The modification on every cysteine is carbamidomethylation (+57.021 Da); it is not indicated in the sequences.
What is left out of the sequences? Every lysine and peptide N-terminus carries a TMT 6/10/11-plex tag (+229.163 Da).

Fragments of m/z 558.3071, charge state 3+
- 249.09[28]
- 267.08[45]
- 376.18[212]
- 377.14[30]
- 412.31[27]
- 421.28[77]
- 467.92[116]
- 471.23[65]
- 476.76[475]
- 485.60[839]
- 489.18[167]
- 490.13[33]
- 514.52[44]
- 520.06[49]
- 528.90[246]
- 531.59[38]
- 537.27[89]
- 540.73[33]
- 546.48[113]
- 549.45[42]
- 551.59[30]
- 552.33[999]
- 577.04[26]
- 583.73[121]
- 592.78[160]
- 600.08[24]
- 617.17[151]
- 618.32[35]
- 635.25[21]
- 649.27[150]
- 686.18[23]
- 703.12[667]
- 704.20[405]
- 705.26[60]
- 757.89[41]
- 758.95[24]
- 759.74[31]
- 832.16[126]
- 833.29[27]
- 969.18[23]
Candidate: NMIDEHSQLK
Assignment confidence: 0.99
Lower-ranked matches: none
Modifications: only the fixed ones
Elemental formula: C66[13C]8H123N17[15N]2O22S
Matched intensity: 86%
Backbone bonds with an ion: 6 of 9
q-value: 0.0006
Taxon: Mus musculus
Observed mass: 1671.899 Da
Marked peaks: 376.18 -> y1, 489.18 -> y2, 617.17 -> y3, 704.20 -> y4, 421.28 -> y5(2+), 485.60 -> y6(2+), 703.12 -> b4, 832.16 -> b5, 969.18 -> b6, 528.90 -> b7(2+), 592.78 -> b8(2+), 649.27 -> b9(2+), 471.23 -> y2-H2O, 583.73 -> b8-H2O(2+), 476.76 -> y6-H2O(2+) or b6-NH3(2+), 552.33 -> prec-H2O(3+), 377.14 -> y1 M+1, 490.13 -> y2 M+1, 618.32 -> y3 M+1, 705.26 -> y4 M+1, 833.29 -> b5 M+1

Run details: The specimen is from Mus musculus. The proteins were cleaved with trypsin. Fragmentation technique: CID. Low-resolution MS/MS; allow 0.5 m/z on fragment masses.